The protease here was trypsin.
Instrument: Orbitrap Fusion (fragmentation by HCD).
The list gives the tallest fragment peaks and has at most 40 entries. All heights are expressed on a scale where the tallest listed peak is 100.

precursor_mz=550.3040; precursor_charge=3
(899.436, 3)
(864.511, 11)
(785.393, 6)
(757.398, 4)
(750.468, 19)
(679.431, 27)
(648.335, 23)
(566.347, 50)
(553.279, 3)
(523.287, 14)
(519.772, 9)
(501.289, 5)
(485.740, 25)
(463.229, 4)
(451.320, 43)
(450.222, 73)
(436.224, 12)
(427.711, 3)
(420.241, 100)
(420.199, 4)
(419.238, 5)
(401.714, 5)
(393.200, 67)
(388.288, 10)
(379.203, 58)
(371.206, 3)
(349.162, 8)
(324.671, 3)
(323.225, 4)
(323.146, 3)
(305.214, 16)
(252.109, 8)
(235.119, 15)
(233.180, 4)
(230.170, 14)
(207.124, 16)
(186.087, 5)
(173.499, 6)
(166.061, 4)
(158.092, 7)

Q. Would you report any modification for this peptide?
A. Yes, a TMTpro tag on the N-terminus and a TMTpro tag on K9.

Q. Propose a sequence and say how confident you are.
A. [+304.2071]-DMPHNALDK[+304.2071]
Confidence in the match: firm, 99%
Runners-up: none

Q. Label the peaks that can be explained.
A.
451.320,y1
566.347,y2
679.431,y3
750.468,y4
864.511,y5
501.289,y6²⁺
420.241,b1
648.335,b3
785.393,b4
393.200,b4²⁺
899.436,b5
450.222,b5²⁺
485.740,b6²⁺
523.287,a2
757.398,a4
158.092,internal NA-CO
186.087,internal NA
207.124,internal PH-CO
235.119,internal PH
252.109,internal HN
323.146,internal HNA
349.162,internal PHN
420.199,internal PHNA
305.214,intact tag